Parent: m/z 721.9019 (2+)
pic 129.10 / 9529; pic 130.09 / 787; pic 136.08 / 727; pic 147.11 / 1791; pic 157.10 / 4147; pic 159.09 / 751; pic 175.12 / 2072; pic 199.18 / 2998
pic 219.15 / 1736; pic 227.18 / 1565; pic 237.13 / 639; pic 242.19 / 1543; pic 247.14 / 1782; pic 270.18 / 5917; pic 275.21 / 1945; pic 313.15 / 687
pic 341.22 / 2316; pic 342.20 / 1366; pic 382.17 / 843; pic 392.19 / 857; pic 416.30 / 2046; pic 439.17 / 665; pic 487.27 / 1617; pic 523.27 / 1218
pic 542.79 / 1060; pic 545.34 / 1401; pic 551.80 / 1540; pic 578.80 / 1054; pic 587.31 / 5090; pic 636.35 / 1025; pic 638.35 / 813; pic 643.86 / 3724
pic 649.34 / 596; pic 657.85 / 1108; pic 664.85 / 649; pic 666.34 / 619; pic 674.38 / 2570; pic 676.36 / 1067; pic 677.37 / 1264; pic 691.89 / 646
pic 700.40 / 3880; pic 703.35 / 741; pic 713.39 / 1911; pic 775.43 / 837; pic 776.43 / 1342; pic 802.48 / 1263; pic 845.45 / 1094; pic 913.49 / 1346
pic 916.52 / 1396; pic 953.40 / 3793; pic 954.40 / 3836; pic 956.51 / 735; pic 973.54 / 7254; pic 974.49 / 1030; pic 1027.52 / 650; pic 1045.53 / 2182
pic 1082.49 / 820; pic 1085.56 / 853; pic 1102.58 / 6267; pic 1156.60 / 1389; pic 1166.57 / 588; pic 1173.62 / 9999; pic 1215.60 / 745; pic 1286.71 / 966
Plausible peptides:
#1 (carb)-LIAEGNKEELRK, near certain
Precursor error: +0.2 ppm; Explained intensity: 61%; Protein: Phosphopentomutase (PGM2, Q96G03); Observed mass: 1441.789 Da; Order taken from the database: L10-R11
Explained peaks:
1173.62,y10
129.10,a1
973.54,y8
1102.58,y9
270.18,b2
587.31,y10(2+)
157.10,b1
643.86,y11(2+)
674.38,y5
341.22,b3
416.30,y3
713.39,precursor-17(2+)
147.11,y1
487.27,y8(2+)
242.19,a2
551.80,y9(2+)
545.34,y4
916.52,y7
1156.60,y10-17
802.48,y6
542.79,y9-18(2+)
578.80,y10-17(2+)
1286.71,y11
1085.56,y9-17
130.09,y1-17
956.51,y8-17

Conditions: The material is from Homo sapiens. Sample conditions: clinical group: histologically normal; time: adult; material: natural killer cells; extract: basic reversed-phase peptide fractionation; method: basic reversed-phase fractionation, LTQ Orbitrap Elite; fraction: 21. Enzyme used for proteolysis: trypsin. Which fragmentation method? HCD.